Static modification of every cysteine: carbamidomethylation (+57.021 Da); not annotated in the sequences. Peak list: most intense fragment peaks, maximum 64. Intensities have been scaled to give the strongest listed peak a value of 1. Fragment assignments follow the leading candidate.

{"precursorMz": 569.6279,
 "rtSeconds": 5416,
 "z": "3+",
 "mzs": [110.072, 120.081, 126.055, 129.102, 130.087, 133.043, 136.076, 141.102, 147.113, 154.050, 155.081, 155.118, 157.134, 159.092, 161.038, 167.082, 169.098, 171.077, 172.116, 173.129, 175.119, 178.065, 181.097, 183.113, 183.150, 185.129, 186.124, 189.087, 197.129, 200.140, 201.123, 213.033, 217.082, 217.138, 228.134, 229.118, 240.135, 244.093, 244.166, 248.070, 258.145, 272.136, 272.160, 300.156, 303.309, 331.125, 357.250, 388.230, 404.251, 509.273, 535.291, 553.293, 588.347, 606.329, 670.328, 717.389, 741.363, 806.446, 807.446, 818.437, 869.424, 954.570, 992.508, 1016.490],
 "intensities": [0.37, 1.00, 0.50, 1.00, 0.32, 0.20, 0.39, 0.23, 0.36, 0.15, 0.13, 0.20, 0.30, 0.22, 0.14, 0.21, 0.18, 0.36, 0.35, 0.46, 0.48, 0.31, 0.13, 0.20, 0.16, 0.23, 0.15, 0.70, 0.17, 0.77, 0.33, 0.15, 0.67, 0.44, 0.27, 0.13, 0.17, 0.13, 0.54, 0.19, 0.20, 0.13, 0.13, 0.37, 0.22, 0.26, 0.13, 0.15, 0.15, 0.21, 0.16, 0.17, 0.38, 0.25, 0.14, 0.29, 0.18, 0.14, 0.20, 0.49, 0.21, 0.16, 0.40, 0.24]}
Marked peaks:
  129.10 y1-H2O
  130.09 y1-NH3
  147.11 y1
  189.09 a2
  217.08 b2
  258.15 y2-H2O
  272.16 IAS internal
  300.16 LGE internal
  331.13 b3
  404.25 y3
  535.29 y4
  606.33 y5
  806.45 y7
  992.51 y9
ID: SENIASLGESLAMKEK (0.99)
Formula: C71H123N19O27S | Error: +3.6 ppm | Share of listed intensity explained: 27% | Cleavages seen: 8 of 15 | From protein: Testis-specific gene 10 protein (Tsga10, Q6NY15) | Location: 281-296

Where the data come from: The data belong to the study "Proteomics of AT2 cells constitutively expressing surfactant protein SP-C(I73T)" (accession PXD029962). The sample was sourced from Mus musculus. Experimental condition: strain: C57BL/6J; material: isolated lung alveolar type 2 cells; genotype: wild type (WT/CreERT). Digestion of the proteins employed trypsin. Spectra from Q Exactive HF, fragmentation method HCD.